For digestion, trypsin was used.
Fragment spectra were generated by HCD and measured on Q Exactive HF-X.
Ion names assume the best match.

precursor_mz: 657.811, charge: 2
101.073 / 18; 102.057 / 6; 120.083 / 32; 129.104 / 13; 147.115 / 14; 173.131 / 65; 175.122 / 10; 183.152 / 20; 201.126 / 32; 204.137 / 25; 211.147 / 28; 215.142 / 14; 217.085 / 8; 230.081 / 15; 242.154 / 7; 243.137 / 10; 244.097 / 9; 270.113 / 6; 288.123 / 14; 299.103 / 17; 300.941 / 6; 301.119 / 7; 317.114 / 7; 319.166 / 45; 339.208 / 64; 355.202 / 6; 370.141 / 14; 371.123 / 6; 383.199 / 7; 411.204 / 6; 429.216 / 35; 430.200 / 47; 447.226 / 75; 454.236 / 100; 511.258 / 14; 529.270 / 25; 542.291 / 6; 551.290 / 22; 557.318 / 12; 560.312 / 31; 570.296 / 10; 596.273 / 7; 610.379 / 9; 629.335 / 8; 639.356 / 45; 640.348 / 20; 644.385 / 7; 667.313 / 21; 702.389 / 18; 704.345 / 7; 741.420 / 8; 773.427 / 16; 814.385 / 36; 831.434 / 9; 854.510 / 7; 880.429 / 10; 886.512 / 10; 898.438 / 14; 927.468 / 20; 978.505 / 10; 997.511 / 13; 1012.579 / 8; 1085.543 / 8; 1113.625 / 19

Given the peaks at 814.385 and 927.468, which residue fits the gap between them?
The distance between the peaks is 113.083, which fits the residue mass of leucine or isoleucine (L/I), 113.084.

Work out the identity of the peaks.
y1 = 175.122; y4 = 596.273; y5 = 667.313; y6 = 814.385; y7 = 927.468; y9 = 1085.543; b2 = 230.081; b3 = 317.114; b3-H2O = 299.103; b4-H2O = 370.141; b4-NH3 = 371.123; imm(E) = 102.057; imm(F) = 120.083

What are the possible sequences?
1) DNSALFAEYER [firm, 99%]
Probably co-isolated: TVTSALMHNVLK (2+), giving y1 = 147.115; b2 = 201.126; y5 = 610.379; y6 = 741.420; y7 = 854.510; y9 = 1012.579; y10 = 1113.625